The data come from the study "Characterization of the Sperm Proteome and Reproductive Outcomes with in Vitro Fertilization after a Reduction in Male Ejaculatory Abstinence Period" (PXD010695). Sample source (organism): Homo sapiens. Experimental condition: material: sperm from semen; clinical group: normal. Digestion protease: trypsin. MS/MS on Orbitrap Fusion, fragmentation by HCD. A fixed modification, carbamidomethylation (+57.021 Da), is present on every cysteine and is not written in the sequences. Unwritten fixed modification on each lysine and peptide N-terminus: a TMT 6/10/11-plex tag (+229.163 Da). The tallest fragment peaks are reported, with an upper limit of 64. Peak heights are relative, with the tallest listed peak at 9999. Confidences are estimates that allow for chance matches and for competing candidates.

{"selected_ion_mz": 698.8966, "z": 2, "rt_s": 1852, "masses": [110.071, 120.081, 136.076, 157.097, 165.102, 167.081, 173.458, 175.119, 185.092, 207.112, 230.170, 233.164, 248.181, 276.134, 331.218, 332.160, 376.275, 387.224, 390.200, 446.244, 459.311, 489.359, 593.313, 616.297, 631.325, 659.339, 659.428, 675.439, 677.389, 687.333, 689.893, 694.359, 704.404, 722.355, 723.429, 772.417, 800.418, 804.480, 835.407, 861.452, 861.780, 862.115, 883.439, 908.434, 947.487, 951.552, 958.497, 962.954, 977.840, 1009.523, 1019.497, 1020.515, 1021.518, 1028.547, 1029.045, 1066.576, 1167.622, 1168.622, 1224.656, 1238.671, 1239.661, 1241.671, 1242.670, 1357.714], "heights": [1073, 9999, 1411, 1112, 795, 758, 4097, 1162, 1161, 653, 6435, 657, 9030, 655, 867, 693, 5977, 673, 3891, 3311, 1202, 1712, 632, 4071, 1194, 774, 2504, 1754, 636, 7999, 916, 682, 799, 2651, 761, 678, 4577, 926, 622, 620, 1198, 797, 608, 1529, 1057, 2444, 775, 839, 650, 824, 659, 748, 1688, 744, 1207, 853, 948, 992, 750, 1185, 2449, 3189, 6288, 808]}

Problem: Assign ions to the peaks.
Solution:
ion	m/z
y1 +K	376.275
y2 +L	489.359
y3 +W	675.439
y4 +E	804.480
y5 +F	951.552
y6 +D	1066.576
b1 +T	331.218
b2 +D	446.244
b3 +F	593.313
b4 +E	722.355
b5 +W	908.434
b6 +L	1021.518
a4	694.359
parent-18(2+)	689.893
imm. F	120.081
tag ion	230.170

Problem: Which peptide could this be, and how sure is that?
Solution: TDFEWLK
Estimated probability: 99%

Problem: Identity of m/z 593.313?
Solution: At m/z 593.313: b3, corresponding to the first 3 residues (TDF), charge 1+.

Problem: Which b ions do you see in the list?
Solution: b1, b2, b3, b4, b5 and b6.

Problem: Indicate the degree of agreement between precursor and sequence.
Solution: m/z calculated: 698.8975. Resulting error: -1.3 ppm.